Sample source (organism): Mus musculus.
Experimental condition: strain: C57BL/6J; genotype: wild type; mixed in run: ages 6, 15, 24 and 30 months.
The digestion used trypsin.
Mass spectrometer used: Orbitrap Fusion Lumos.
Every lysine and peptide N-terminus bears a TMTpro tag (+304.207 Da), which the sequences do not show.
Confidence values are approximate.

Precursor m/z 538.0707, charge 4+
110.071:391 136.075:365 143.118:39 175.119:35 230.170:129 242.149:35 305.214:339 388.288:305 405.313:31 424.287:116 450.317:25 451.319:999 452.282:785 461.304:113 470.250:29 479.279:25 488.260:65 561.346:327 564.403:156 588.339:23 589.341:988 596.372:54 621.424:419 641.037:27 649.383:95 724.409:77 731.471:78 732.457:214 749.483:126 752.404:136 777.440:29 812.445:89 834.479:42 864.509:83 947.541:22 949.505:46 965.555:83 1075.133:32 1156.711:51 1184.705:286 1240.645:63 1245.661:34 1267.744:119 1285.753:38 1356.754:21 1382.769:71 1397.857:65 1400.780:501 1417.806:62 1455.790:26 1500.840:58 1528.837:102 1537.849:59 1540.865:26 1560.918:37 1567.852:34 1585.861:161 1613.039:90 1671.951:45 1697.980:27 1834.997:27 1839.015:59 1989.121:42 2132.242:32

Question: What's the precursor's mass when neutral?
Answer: Computed: 2148.254 Da. Method: (m/z − 1.00728) × 4.

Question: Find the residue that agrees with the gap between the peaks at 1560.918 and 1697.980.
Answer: The observed gap, 137.062, agrees with the residue mass of histidine (H), 137.059.

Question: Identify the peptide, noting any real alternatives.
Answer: FHYKTDQGIK
Assignment confidence: secure, 99%
Other possibilities: nothing close

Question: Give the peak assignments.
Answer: 110.07 (immonium H), 136.08 (immonium Y), 305.21 (intact tag), 424.29 (a1), 451.32 (y1), 452.28 (b1), 561.35 (a2), 564.40 (y2), 589.34 (b2), 596.37 (int. YK), 621.42 (y3), 649.38 (int. KTD), 724.41 (a3), 731.47 (y4-H2O), 732.46 (y4-NH3), 749.48 (y4), 752.40 (b3), 777.44 (int. KTDQ), 812.45 (int. YKTD), 834.48 (int. HYKT), 864.51 (y5), 947.54 (y6-H2O), 965.56 (y6), 1075.13 (parent^2+), 1156.71 (a4), 1184.71 (b4), 1267.74 (b5-H2O), 1285.75 (b5), 1382.77 (b6-H2O), 1397.86 (y7), 1400.78 (b6), 1500.84 (a7), 1528.84 (b7), 1560.92 (y8), 1567.85 (b8-H2O), 1585.86 (b8), 1697.98 (y9)

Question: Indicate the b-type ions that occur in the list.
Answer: b1, b2, b3, b4, b5, b6, b7 and b8.